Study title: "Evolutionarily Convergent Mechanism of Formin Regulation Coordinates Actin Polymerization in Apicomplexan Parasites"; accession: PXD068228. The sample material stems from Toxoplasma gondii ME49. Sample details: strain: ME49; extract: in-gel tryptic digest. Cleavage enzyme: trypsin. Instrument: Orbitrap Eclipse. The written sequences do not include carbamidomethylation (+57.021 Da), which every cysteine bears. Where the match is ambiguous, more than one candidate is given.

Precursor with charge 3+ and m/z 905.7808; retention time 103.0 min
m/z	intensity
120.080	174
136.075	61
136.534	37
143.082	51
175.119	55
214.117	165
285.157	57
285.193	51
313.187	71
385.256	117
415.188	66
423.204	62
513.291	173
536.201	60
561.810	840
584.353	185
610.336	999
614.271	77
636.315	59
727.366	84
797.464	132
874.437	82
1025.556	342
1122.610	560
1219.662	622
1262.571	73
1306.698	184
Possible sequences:
* AAAVADDIFGSEDFSPPPMNVAGAPLR: fairly confident
Monoisotopic mass: 2714.3010 Da
Error: +7.2 ppm
Cleavages seen: 13 of 26
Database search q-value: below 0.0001
Protein match: Rhoptry neck protein RON5 (RON5, S8ERS3)
Protein positions: 101-127
Species: Toxoplasma gondii
Observed mass: 2714.321 Da
Stretches of unproven order: A5-I8, G10-F14, P18-M19, N20-V21, A22-A24, P25-L26
Ion assignments:
| m/z | ion |
|---|---|
| 610.336 | y12++ |
| 561.810 | y11++ |
| 1219.662 | y12 |
| 1122.610 | y11 |
| 1025.556 | y10 |
| 584.353 | y6 |
| 1306.698 | y13 |
| 120.080 | immonium F |
| 214.117 | b3 |
| 797.464 | y8 |
| 385.256 | y3 |
| 727.366 | b8 |
| 874.437 | b9 |
| 313.187 | b4 |
| 423.204 | int PPPM |
| 636.315 | int PPPMNV |
| 285.157 | int NVA |
| 175.119 | y1 |
| 285.193 | a4 |
| 143.082 | b2 |